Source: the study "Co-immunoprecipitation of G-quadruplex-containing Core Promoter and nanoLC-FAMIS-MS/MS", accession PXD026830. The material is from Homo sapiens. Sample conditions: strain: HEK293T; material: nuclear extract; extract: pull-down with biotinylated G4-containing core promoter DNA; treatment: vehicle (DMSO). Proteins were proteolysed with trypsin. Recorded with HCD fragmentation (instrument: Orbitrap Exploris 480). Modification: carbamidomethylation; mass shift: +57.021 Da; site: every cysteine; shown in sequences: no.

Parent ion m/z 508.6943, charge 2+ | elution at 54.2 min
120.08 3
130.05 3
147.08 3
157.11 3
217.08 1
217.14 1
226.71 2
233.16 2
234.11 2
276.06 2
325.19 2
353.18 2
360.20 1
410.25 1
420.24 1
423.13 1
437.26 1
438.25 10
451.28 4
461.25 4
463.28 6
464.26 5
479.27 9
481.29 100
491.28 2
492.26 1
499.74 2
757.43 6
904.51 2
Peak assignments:
147.08 y1
234.11 y2
276.06 b2
423.13 b3
130.05 y1-NH3
217.08 y2-NH3
120.08 imm. F
Assignment: CDFTQMSQ - 55%